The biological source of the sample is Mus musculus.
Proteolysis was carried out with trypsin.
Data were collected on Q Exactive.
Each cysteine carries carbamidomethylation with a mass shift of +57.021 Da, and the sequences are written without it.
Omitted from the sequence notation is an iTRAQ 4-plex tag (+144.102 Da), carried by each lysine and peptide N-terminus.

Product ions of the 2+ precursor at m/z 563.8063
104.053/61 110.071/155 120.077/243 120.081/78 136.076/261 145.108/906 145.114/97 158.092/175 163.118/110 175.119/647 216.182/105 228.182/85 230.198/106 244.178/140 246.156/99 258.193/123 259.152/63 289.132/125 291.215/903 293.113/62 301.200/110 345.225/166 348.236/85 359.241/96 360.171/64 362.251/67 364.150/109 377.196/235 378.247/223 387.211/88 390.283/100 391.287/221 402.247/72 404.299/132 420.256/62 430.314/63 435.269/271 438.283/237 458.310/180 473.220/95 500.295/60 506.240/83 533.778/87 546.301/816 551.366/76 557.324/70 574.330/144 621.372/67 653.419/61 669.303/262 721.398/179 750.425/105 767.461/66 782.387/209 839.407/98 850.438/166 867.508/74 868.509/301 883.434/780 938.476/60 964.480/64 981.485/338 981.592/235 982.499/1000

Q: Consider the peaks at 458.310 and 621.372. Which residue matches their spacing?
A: The residue mass of tyrosine (Y) is 163.063, which matches the gap of 163.062.

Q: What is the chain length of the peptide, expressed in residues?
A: Length: 8 residues.

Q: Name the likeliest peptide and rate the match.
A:
#1 VTIYEAMR (confident, 99%)

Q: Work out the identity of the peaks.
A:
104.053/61[imm(M)] 110.071/155[n/a] 120.077/243[n/a] 120.081/78[n/a] 136.076/261[imm(Y)] 145.108/906[cleaved tag] 145.114/97[n/a] 158.092/175[y1-NH3] 163.118/110[n/a] 175.119/647[y1] 216.182/105[a1] 228.182/85[n/a] 230.198/106[n/a] 244.178/140[b1] 246.156/99[n/a] 258.193/123[n/a] 259.152/63[n/a] 289.132/125[y2-NH3] 291.215/903[n/a] 293.113/62[n/a] 301.200/110[n/a] 345.225/166[b2] 348.236/85[n/a] 359.241/96[n/a] 360.171/64[y3-NH3] 362.251/67[n/a] 364.150/109[int(YEA)] 377.196/235[y3] 378.247/223[n/a] 387.211/88[n/a] 390.283/100[n/a] 391.287/221[n/a] 402.247/72[n/a] 404.299/132[n/a] 420.256/62[n/a] 430.314/63[a3] 435.269/271[n/a] 438.283/237[n/a] 458.310/180[b3] 473.220/95[n/a] 500.295/60[n/a] 506.240/83[y4] 533.778/87[n/a] 546.301/816[n/a] 551.366/76[n/a] 557.324/70[n/a] 574.330/144[n/a] 621.372/67[b4] 653.419/61[n/a] 669.303/262[y5] 721.398/179[n/a] 750.425/105[n/a] 767.461/66[n/a] 782.387/209[y6] 839.407/98[n/a] 850.438/166[n/a] 867.508/74[n/a] 868.509/301[n/a] 883.434/780[y7] 938.476/60[n/a] 964.480/64[n/a] 981.485/338[n/a] 981.592/235[n/a] 982.499/1000[n/a]

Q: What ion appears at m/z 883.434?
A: Ion: y7. m/z: 883.434. Corresponds to the last 7 residues (TIYEAMR), charge 1+.

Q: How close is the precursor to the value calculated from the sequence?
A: +0.6 ppm, based on a calculated m/z of 563.8060.

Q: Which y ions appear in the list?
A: y1, y3, y4, y5, y6 and y7.

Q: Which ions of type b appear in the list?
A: b1, b2, b3 and b4.